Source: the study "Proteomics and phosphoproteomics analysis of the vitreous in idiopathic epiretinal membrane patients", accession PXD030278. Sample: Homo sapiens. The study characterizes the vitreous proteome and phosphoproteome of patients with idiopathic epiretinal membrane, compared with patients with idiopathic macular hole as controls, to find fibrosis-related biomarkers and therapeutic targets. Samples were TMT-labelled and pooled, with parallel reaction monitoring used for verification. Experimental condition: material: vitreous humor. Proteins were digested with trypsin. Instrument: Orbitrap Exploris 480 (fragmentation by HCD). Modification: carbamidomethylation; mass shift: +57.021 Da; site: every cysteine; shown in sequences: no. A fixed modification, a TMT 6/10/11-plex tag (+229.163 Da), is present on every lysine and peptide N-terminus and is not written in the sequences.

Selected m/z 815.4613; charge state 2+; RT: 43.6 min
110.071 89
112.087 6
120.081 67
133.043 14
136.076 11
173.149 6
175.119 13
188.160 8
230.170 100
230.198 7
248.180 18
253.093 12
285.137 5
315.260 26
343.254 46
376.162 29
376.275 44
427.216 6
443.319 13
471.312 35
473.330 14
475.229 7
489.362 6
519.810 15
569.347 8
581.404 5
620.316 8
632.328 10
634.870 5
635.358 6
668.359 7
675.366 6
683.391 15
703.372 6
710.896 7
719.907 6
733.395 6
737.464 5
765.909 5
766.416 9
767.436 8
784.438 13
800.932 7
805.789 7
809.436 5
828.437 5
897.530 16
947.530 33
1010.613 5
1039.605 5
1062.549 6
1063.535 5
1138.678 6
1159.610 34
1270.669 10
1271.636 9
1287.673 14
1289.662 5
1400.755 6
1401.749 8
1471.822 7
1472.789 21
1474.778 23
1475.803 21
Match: IQPDTIIQVW(diox)R - highly likely
Elemental formula: C71[13C]4H121N18[15N]O21 | Mass error: -0.5 ppm | Organism: Homo sapiens | Measured neutral mass: 1628.908 Da | Order taken from the database: V9-W10
Identified fragments: 112.087 -> R-17 immonium | 175.119 -> y1 | 230.170 -> whole tag | 315.260 -> a1 | 343.254 -> b1 | 376.162 -> y2-17 | 427.216 -> int(PDTI) | 443.319 -> a2 | 471.312 -> b2 | 475.229 -> y3-17 | 620.316 -> y4 | 668.359 -> int(PDTIIQ) | 683.391 -> b4 | 733.395 -> y5 | 784.438 -> b5 | 897.530 -> b6 | 947.530 -> y7 | 1010.613 -> b7 | 1062.549 -> y8 | 1138.678 -> b8 | 1159.610 -> y9 | 1287.673 -> y10